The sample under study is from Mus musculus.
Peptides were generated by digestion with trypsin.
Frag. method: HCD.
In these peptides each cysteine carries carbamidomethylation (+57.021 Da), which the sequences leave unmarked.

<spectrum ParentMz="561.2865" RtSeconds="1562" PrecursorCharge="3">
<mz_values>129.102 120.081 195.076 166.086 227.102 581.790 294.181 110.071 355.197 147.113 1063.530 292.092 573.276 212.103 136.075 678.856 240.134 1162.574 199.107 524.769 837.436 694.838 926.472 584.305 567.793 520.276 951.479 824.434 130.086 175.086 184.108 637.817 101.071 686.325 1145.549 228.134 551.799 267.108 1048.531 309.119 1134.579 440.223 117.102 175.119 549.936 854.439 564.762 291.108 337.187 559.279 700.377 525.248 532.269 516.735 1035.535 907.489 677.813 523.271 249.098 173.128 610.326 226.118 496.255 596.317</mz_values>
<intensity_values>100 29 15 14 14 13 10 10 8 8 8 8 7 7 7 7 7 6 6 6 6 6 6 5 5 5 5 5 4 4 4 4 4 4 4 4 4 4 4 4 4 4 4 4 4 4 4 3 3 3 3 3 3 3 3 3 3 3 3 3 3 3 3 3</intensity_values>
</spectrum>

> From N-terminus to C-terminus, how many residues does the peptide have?
14 amino acid residues.

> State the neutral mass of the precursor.
1680.838 Da, found by subtracting 1.00728 from the m/z and multiplying the difference by 3.

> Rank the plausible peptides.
{"NPNHFRPEGLPEKF": 0.99}

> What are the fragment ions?
immonium H (110.071) | immonium F (120.081) | y_1 (166.086) | a_2 (184.108) | b_2-NH3 (195.076) | b_2 (212.103) | y_2 (294.181) | b_3-NH3 (309.119) | internal PEK-H2O (337.187) | internal PEK (355.197) | internal RPEG (440.223) | b_9-NH3++ (516.735) | y_4 (520.276) | y_13+++ (523.271) | b_9++ (525.248) | b_10-NH3++ (573.276) | b_10++ (581.790) | y_10++ (610.326) | y_11++ (678.856) | b_12-NH3++ (686.325) | b_12++ (694.838) | a_10 (1134.579) | b_10-NH3 (1145.549) | b_10 (1162.574)